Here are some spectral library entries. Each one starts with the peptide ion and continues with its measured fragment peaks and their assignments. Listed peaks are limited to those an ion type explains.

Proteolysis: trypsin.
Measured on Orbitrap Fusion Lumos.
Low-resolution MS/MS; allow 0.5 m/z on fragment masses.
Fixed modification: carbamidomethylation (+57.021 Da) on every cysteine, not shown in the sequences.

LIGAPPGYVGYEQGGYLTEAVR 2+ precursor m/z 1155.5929
199.29 1 a2
284.25 4 b3
575.41 2 y5
769.52 2 b8
930.12 9 y17++
965.51 6 y9
969.77 4 y18-H2O++
978.78 100 y18++
1075.66 2 y10-H2O
1093.58 6 y10
1222.66 6 y11
1424.79 1 y13-H2O
1442.74 24 y13
1541.79 12 y14
1704.93 4 y15
1761.93 6 y16
1858.97 18 y17
1956.02 20 y18
Match confidence: firm, 99%

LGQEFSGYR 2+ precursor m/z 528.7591
171.16 6 b2
299.30 11 b3
315.19 13 y5++
395.32 15 y3
411.16 8 b4-NH3
428.30 9 b4
434.92 33 y7-H2O++
482.32 42 y4
483.35 8 y4 isotope
575.34 6 b5
611.42 8 y5-H2O
629.32 64 y5
719.49 8 b7
758.37 81 y6
869.38 11 y7-NH3
886.48 26 y7
926.54 22 y8-NH3
943.44 100 y8
Match confidence: firm, 99%

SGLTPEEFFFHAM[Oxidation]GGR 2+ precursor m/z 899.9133
258.20 16 b3
359.17 16 b4
507.26 15 y5
585.24 11 b6
644.32 16 y6
721.05 65 y12++
771.38 22 y13++
784.51 19 b14++
791.40 25 y7
833.43 11 a8
891.20 14 precursor-H2O++
938.49 28 y8
1085.58 31 y9
1214.62 17 y10
1343.70 13 y11
1440.70 100 y12
Match confidence: firm, 99%